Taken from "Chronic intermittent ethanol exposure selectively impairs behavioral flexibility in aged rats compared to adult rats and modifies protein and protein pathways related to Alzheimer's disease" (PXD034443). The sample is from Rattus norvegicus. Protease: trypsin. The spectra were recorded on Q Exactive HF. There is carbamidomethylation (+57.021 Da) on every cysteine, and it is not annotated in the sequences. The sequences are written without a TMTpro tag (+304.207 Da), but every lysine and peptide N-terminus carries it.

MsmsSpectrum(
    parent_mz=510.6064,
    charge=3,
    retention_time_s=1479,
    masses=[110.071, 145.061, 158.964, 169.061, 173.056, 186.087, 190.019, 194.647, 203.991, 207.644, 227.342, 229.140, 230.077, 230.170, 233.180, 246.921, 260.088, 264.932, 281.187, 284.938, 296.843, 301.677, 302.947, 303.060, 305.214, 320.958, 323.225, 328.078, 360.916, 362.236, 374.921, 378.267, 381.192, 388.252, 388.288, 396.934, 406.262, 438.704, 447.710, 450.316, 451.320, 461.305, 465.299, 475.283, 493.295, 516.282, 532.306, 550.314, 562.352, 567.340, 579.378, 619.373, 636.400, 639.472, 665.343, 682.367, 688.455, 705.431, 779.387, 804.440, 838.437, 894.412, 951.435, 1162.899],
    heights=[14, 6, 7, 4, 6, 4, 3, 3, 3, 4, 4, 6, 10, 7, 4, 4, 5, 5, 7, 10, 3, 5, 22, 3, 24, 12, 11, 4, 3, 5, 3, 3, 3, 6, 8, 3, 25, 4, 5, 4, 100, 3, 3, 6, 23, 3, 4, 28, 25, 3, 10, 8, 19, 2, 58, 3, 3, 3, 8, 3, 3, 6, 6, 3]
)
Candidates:
  TSGDNDGQK, secure, 99%
Modifications: only the fixed ones | Intensity explained: 64% | Cleavages seen: 8 of 8 | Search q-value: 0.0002 | Protein: Calmodulin regulator protein PCP4 (Pcp4, P63055)
What each peak is:
451.320	y_1
579.378	y_2
636.400	y_3
406.262	b_1
493.295	b_2
550.314	b_3
665.343	b_4
779.387	b_5
894.412	b_6
951.435	b_7
562.352	y_2-NH3
619.373	y_3-NH3
475.283	b_2-H2O
532.306	b_3-H2O
378.267	a_1
465.299	a_2
145.061	internal-SG
173.056	internal-GD
186.087	internal-GQ
230.077	internal-DN
260.088	internal-SGD
305.214	intact tag